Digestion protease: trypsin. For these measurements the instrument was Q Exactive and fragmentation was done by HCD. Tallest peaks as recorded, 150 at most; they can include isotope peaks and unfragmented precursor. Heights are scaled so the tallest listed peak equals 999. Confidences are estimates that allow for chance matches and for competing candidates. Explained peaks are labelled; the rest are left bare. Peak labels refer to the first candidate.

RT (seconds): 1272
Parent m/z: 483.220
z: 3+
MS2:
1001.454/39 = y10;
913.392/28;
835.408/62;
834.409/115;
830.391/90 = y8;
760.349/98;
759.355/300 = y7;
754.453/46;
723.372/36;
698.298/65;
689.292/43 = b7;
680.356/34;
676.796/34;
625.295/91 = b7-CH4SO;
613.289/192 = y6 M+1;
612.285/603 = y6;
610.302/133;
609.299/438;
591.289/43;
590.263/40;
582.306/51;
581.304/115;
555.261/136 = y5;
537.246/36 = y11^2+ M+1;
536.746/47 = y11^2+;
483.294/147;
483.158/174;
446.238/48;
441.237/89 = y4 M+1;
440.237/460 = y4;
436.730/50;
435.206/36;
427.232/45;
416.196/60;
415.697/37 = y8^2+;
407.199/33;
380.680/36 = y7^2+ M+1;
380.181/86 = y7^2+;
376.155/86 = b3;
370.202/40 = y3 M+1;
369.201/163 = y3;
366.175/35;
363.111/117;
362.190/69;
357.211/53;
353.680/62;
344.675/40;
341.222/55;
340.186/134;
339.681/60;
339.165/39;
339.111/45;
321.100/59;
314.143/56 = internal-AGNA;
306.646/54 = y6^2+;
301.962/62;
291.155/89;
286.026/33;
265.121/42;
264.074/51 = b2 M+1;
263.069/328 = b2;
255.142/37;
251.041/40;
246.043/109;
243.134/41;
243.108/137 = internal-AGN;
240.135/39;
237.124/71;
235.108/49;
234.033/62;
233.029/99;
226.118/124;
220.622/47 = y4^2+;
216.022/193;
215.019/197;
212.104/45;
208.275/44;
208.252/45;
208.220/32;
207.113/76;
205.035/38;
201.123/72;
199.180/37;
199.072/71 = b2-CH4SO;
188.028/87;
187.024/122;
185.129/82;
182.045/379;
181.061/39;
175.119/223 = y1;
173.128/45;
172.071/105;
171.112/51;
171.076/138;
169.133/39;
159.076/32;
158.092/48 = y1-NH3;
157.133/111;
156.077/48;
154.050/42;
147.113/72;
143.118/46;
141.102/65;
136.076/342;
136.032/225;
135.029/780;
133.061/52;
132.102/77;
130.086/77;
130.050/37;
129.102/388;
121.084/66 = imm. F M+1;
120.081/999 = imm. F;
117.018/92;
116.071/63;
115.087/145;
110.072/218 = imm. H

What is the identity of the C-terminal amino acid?
It is arginine (R).

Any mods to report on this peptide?
Yes. What should be reported: oxidation on M2.

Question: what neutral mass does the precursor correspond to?
Computed: 1446.638 Da. Method: (m/z − 1.00728) × 3.

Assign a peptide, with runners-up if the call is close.
DM(ox)LAGNAFGDAGHR
ID confidence: near certain

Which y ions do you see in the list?
y1, y3, y4, y5, y6, y7, y8, y10 and y11.

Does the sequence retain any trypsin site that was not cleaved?
None were missed.

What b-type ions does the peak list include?
b2, b3 and b7.